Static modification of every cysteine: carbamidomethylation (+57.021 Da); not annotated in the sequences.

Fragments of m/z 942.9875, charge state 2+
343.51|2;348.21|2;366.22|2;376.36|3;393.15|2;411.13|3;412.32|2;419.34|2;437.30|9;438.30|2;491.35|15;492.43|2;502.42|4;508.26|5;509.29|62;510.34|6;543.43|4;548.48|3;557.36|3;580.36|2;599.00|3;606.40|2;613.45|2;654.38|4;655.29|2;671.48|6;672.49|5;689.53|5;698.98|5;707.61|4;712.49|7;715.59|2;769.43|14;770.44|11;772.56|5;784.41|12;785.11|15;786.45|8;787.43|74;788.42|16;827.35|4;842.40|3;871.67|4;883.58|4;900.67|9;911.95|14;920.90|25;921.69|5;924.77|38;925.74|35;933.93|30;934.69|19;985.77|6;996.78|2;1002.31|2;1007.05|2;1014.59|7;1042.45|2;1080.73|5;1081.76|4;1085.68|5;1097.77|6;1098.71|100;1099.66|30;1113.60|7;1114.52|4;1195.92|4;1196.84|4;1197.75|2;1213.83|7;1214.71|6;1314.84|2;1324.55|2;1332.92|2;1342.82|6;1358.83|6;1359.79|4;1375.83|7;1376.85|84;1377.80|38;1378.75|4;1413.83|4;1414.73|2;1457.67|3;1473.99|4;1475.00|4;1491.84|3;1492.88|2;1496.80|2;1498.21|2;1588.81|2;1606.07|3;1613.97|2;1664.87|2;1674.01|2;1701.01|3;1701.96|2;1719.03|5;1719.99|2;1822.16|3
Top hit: R(+10.01)LNDYDLNVTQATVSR(+10.01)
Match confidence: 0.99
Next best: none
Elemental formula: C66[13C]12H129N17[15N]8O28; Calculated mass: 1883.9604 Da; Error: +0.0 ppm; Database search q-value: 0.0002; Protein: Arginine repressor (argR, A6QH66); Species: Staphylococcus aureus; Residues the ladder does not order: L2-N3, T13-V14, S15-R16
Identified fragments:
- y5, 543.43
- y6, 671.48
- y7, 772.56
- y8, 871.67
- y10, 1098.71
- y11, 1213.83
- y12, 1376.85
- y13, 1491.84
- y15, 1719.03
- b4, 509.29
- b6, 787.43
- b7, 900.67
- b8, 1014.59
- b9, 1113.60
- b10, 1214.71
- b11, 1342.82
- b12, 1413.83
- b14, 1613.97
- y10-H2O, 1080.73
- y12-H2O, 1358.83
- y14-NH3, 1588.81
- b3-H2O, 376.36
- b4-H2O, 491.35
- b6-H2O, 769.43
- b7-NH3, 883.58
- b13-H2O, 1496.80
- a9, 1085.68
- p-H2O²⁺, 933.93
- b4 13C, 510.34
- b6 13C, 788.42
- y10 13C, 1099.66
- b9 13C, 1114.52
- y12 13C, 1377.80
- b12 13C, 1414.73
- y13 13C, 1492.88
- y15 13C, 1719.99

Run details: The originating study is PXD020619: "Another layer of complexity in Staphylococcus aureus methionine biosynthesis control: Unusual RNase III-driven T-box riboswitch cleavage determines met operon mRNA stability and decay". Species of origin: Staphylococcus aureus subsp. aureus str. Newman. Protease used: trypsin. The fragment scans are low resolution (about ±0.5 m/z).